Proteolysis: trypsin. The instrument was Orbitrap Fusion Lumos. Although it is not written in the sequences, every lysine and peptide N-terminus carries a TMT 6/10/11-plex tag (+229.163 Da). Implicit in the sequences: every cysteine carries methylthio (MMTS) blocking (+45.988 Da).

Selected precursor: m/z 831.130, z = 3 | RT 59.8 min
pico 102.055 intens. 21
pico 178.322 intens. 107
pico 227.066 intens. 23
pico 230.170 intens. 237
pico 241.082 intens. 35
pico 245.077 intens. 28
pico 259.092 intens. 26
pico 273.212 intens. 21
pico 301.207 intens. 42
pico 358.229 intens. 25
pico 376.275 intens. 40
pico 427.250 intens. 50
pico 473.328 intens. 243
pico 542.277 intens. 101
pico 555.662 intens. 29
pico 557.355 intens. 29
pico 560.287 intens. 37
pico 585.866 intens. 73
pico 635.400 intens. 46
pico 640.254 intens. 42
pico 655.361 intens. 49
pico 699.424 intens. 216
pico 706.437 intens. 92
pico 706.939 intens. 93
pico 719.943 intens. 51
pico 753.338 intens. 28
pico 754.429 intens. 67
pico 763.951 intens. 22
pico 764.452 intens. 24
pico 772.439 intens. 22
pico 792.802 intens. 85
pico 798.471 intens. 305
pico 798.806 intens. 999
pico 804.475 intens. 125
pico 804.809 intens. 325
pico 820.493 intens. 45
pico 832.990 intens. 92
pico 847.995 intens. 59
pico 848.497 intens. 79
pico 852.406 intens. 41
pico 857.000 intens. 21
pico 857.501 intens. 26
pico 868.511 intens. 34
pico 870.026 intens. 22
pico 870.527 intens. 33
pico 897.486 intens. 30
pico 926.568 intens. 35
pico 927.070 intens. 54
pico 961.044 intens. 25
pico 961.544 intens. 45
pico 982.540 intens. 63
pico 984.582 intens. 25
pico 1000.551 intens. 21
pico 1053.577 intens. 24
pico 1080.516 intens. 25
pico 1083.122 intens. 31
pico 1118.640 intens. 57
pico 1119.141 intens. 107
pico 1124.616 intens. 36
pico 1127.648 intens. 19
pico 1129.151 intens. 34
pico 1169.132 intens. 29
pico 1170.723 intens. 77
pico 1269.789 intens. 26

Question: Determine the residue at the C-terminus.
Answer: K, that is, lysine.

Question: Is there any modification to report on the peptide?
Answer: Yes. On the peptide: phosphorylation on S3.

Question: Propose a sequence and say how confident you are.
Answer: AGS(ph)DLVLDAAVGGKPEPK
Certainty: secure, 99%

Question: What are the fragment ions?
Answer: y(1) at 376.275; y(2) at 473.328; y(4) at 699.424; y(6)++ at 557.355; y(7) at 1170.723; y(7)++ at 585.866; y(8) at 1269.789; y(8)++ at 635.400; y(10)++ at 706.437; y(11)++ at 763.951; y(12)++ at 820.493; y(13)++ at 870.026; y(14)++ at 926.568; b(1) at 301.207; b(2) at 358.229; b(4) at 640.254; b(5) at 753.338; b(6) at 852.406; b(8) at 1080.516; b(3)-H3PO4 at 427.250; b(4)-H3PO4 at 542.277; b(5)-H3PO4 at 655.361; b(6)-H3PO4 at 754.429; b(8)-H3PO4 at 982.540; b(9)-H3PO4 at 1053.577; b(10)-H3PO4 at 1124.616; b(14)-H3PO4++ at 847.995; b(16)-H3PO4++ at 961.044; a(1) at 273.212; parent-H3PO4+++ at 798.471; E immonium at 102.055; cleaved tag at 230.170; y(10)++ isotope at 706.939; y(11)++ isotope at 764.452; b(14)-H3PO4++ isotope at 848.497; y(13)++ isotope at 870.527; y(14)++ isotope at 927.070; b(16)-H3PO4++ isotope at 961.544

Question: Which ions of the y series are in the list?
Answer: y1, y2, y4, y6, y7, y8, y10, y11, y12, y13 and y14.

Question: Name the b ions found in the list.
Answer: b1, b2, b4, b5, b6 and b8.

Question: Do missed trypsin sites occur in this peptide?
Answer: None were missed.